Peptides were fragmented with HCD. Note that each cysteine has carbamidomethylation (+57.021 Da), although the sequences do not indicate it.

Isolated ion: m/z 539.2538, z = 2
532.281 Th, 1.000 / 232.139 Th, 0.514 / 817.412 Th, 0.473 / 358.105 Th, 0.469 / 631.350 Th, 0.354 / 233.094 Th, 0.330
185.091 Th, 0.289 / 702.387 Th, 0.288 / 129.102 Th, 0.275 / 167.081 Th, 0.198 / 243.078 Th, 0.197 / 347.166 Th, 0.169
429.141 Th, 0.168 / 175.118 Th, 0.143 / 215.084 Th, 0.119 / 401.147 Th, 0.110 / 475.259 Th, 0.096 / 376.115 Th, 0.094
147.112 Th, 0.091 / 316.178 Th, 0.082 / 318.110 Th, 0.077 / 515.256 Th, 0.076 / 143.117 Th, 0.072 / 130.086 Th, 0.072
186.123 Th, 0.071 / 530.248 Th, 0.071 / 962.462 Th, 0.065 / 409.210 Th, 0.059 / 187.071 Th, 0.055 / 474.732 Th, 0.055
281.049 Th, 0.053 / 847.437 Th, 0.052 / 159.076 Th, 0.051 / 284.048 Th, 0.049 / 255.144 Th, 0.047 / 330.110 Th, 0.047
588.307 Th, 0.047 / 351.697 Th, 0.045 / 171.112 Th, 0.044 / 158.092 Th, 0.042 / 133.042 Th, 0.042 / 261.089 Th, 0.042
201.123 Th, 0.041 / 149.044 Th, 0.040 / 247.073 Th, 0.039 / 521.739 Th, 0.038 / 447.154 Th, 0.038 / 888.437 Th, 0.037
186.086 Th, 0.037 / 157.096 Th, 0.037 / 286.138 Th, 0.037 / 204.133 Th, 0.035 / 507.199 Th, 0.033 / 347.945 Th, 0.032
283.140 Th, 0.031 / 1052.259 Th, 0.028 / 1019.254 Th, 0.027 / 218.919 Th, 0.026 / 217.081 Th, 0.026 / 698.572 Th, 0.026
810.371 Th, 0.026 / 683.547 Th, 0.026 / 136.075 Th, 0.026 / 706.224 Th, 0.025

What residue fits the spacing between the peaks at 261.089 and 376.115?
The residue matching the gap of 115.026 is aspartate (D), residue mass 115.027.

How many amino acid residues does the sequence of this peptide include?
Residues: 10.

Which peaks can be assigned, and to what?
175.118,y1
232.139,y2
347.166,y3
475.259,y4
532.281,y5
631.350,y6
316.178,y6²⁺
702.387,y7
351.697,y7²⁺
817.412,y8
409.210,y8²⁺
474.732,y9²⁺
261.089,b2
376.115,b3
447.154,b4
158.092,y1-NH3
515.256,y5-NH3
243.078,b2-H2O
358.105,b3-H2O
429.141,b4-H2O
233.094,a2
530.248,prec-H2O²⁺
129.102,internal VG-CO
143.117,internal AV-CO
157.096,internal VG
159.076,internal DA-CO
171.112,internal AV
186.123,internal GK
187.071,internal DA
247.073,internal MD
286.138,internal DAV
318.110,internal MDA

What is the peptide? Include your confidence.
{"EMDAVGKDGR": "99%"}

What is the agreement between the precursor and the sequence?
Error +0.9 ppm vs. calculated m/z 539.2533.

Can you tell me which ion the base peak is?
m/z 532.281 is due to y5, that is, the last 5 residues (GKDGR), charge 1+.

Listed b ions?
b2, b3 and b4.

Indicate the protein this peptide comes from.
Carbamoyl-phosphate synthase [ammonia], mitochondrial (CPS1, P31327), residues 1177 to 1186.